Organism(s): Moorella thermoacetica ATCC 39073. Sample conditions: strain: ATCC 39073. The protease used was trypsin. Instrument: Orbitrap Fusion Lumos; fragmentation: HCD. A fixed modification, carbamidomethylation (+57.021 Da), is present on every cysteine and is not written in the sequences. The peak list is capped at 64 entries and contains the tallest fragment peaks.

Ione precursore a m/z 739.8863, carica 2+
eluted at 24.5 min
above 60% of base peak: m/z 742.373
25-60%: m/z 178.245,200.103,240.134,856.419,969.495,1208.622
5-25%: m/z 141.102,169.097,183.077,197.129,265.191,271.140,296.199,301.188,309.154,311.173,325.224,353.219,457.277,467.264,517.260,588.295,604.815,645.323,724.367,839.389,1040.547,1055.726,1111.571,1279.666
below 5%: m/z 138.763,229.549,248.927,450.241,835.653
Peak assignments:
internal-AP-CO	141.102
internal-AP	169.097
b2-NH3	183.077
b2	200.103
internal-APA	240.134
b3	271.140
y3	301.188
internal-APAA	311.173
internal-PAAI	353.219
internal-PAAIN	467.264
y5	517.260
y6	588.295
y13^2	604.815
y7	645.323
y8-H2O	724.367
y8	742.373
y9-NH3	839.389
y9	856.419
y10	969.495
y11	1040.547
y12	1111.571
y13	1208.622
y14	1279.666
Suggested sequence: AQAPAAINPGASEGPK (99%)
Modified residues: none
Error: +3.7 ppm
Explained intensity: 84%
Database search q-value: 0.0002
Source protein: Spore germination protein-like protein (Moth_2506, Q2RFK1)
Location: 22-37
Precursor neutral mass: 1477.758 Da
Order not shown by the fragments: A1-Q2, S12-E13, G14-K16